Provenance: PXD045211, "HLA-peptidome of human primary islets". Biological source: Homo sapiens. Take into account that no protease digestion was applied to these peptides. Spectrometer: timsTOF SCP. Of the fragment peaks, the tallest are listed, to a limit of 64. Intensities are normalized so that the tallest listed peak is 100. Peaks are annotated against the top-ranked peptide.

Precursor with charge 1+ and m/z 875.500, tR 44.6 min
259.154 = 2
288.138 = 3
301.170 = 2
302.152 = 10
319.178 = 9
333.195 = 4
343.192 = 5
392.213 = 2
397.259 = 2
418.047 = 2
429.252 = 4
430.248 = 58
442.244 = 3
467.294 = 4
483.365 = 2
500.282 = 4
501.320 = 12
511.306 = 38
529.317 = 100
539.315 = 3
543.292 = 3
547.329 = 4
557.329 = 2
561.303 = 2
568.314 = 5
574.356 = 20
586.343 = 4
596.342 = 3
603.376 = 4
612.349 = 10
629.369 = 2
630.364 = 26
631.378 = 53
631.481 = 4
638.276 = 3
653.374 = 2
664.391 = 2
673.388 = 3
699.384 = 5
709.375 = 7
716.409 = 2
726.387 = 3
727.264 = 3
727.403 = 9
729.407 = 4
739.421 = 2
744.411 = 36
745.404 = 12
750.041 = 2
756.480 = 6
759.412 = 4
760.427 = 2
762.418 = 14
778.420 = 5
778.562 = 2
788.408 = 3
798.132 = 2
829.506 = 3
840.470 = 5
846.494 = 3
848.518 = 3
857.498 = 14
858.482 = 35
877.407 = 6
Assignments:
574.356: y5
631.378: y6
302.152: b3
430.248: b4
529.317: b5
630.364: b6
744.411: b7
557.329: y5-NH3
760.427: y7-H2O
511.306: b5-H2O
612.349: b6-H2O
726.387: b7-H2O
501.320: a5
716.409: a7
857.498: precursor-H2O
858.482: precursor-NH3
333.195: int FGK
745.404: b7 isotope
Matches:
* PFGKVTNL (60%)
* PFGKVTNI (40%)
Precursor neutral mass: 874.493 Da